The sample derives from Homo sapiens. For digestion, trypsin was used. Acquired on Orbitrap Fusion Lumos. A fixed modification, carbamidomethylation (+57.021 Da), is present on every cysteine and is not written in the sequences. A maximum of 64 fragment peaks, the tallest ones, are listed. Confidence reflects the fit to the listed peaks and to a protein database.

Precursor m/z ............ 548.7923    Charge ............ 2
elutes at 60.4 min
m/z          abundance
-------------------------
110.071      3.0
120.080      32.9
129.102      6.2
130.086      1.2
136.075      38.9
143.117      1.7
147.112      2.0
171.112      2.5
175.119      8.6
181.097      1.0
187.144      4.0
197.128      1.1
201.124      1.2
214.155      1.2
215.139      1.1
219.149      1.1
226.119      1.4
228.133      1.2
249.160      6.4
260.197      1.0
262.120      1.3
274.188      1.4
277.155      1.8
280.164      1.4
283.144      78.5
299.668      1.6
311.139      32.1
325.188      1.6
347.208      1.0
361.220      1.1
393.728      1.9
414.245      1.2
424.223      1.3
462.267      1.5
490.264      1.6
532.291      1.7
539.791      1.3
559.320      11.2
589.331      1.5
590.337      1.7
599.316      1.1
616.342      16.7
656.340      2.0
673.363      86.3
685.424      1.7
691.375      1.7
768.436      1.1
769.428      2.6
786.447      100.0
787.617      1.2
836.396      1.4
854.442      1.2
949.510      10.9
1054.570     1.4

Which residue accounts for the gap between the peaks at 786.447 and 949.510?
The separation is 163.063, consistent with tyrosine (Y) at residue mass 163.063.

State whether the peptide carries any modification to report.
No reportable modification.

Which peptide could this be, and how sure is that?
FYPVQISSR
Estimated probability: 99%

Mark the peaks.
immonium F (120.080) | immonium Y (136.075) | y1+ (175.119) | internal PV (197.128) | internal IS (201.124) | internal VQ (228.133) | a2+ (283.144) | b2+ (311.139) | internal PVQ (325.188) | y7++ (393.728) | y4+ (462.267) | p-H2O++ (539.791) | y7-H2O+ (768.436) | y7-NH3+ (769.428) | y7+ (786.447) | y8+ (949.510)

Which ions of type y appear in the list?
y1, y4, y7 and y8.

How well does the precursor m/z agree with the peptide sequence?
That is an error of -1.1 ppm, since the calculated m/z is 548.7929.